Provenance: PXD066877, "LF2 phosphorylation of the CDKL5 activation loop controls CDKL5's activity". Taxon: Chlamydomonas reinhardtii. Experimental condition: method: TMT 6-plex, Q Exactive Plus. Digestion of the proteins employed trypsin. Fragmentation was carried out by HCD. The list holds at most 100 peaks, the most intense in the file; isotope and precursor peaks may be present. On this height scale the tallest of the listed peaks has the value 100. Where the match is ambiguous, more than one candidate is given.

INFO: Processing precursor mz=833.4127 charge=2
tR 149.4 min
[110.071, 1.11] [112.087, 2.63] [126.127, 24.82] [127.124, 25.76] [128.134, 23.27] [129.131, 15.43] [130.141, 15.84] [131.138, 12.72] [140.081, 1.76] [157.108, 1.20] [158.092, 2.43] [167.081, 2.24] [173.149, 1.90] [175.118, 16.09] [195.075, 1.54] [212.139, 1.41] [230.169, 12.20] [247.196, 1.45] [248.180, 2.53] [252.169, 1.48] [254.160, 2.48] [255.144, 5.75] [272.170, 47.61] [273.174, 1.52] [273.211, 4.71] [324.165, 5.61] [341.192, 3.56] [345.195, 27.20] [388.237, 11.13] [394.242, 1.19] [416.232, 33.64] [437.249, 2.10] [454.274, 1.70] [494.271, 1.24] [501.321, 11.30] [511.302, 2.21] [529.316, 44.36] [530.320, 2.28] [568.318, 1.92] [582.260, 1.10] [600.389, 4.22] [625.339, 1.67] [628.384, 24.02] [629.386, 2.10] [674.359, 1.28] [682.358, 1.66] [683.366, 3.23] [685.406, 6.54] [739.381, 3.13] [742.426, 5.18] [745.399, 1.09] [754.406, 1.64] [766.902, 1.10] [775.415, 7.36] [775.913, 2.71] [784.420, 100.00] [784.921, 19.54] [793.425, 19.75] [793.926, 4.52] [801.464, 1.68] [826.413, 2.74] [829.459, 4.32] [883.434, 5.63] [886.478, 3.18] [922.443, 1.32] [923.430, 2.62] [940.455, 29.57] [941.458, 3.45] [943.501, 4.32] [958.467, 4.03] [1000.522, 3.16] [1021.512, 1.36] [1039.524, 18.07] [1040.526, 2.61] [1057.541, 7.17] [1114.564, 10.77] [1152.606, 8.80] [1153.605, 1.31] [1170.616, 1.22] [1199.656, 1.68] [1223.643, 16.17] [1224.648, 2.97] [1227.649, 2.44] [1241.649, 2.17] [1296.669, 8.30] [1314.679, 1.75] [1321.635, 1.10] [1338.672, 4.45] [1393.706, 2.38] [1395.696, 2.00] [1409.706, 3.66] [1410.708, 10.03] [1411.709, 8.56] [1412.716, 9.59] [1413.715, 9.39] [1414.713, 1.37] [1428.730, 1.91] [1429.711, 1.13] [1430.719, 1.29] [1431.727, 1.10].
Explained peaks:
* 175.118 = y1 +R
* 272.170 = y2 +P
* 345.195 = b1 +[TMT6plex]-D
* 416.232 = b2 +A
* 529.316 = b3 +L
* 628.384 = b4 +V
* 685.406 = b5 +G
* 742.426 = b6 +G
* 829.459 = b7 +S
* 886.478 = b8 +G
* 943.501 = b9 +G
* 1000.522 = b10 +G
* 1057.541 = b11 +G
* 1114.564 = b12 +G
* 1227.649 = b13 +L
* 157.108 = y1-18
* 158.092 = y1-17
* 254.160 = y2-18
* 255.144 = y2-17
* 341.192 = y3-98
* 454.274 = y4-98
* 568.318 = y6-98
* 625.339 = y7-98
* 682.358 = y8-98
* 739.381 = y9-98
* 826.413 = y10-98
* 883.434 = y11-98
* 940.455 = y12-98
* 1152.606 = y14-98
* 1223.643 = y15-98
* 511.302 = b3-18
* 1039.524 = b11-18
* 1296.669 = b14-98
* 388.237 = a2
* 501.321 = a3
* 600.389 = a4
* 801.464 = a7
* 1199.656 = a13
* 784.420 = precursor-98^2
* 112.087 = imm. R-17
* 230.169 = intact tag
* 126.127 = tag reporter
* 127.124 = tag reporter
* 128.134 = tag reporter
* 129.131 = tag reporter
* 130.141 = tag reporter
* 131.138 = tag reporter
* 273.174 = y2+i
* 530.320 = b3+i
* 629.386 = b4+i
* 784.921 = precursor-98^2+i
* 941.458 = y12-98+i
* 1040.526 = b11-18+i
* 1153.605 = y14-98+i
* 1224.648 = y15-98+i
Top candidate: [TMT6plex]-DALVGGSGGGGGLS[Phospho]PR (prob. 99%)
Calculated mass: 1664.8086 Da
Precursor mass error: +1.3 ppm
Explained intensity: 82%
Cleavages seen: 15 of 15
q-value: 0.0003
Source protein: Nephrocystin 3-like N-terminal domain-containing protein (CHLRE_03g159350v5, A0A2K3DW96)
Residues whose order the peaks leave open: none